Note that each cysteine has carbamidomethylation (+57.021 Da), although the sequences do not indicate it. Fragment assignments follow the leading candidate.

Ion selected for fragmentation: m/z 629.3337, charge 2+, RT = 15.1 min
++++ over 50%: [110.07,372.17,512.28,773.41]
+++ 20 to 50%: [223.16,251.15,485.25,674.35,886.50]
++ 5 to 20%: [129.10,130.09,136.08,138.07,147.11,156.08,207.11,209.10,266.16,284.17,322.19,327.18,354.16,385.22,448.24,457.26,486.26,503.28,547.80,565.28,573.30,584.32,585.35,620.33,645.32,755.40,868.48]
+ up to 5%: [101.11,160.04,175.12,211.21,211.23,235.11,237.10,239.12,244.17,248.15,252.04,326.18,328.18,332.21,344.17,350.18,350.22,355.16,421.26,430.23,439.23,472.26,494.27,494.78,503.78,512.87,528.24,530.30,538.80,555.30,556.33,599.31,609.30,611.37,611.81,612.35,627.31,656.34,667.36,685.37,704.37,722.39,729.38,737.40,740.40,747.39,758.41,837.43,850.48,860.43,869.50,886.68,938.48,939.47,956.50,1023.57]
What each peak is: {"101.11": "K immonium", "110.07": "H immonium", "129.10": "y1-H2O", "130.09": "y1-NH3", "136.08": "Y immonium", "147.11": "y1", "207.11": "a2", "209.10": "internal AH", "223.16": "internal HI-CO", "235.11": "b2", "239.12": "internal TH", "251.15": "internal HI", "266.16": "y2-H2O", "284.17": "y2", "322.19": "internal AHI", "344.17": "a3", "354.16": "b3-H2O", "372.17": "b3", "385.22": "y3", "457.26": "a4", "485.25": "b4", "486.26": "y4", "503.28": "y9-H2O^2+", "512.28": "y9^2+", "538.80": "y10-H2O^2+", "547.80": "y10^2+", "556.33": "a5", "573.30": "y5", "584.32": "b5", "620.33": "precursor-H2O^2+", "656.34": "y6-H2O", "667.36": "b6-H2O", "674.35": "y6", "755.40": "y7-H2O", "773.41": "y7", "868.48": "y8-H2O", "886.50": "y8", "1023.57": "y9"}
Putative peptide: YAHIVTSTTHK 0.99
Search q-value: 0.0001

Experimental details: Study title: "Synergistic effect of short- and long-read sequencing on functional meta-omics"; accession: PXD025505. Sample conditions: organism: human gut metagenome; material: feces; clinical group: healthy; extract: protein fraction from sequential DNA/RNA/protein extraction, in-gel tryptic digest. The peptides result from digestion with trypsin. Acquired on Q Exactive HF.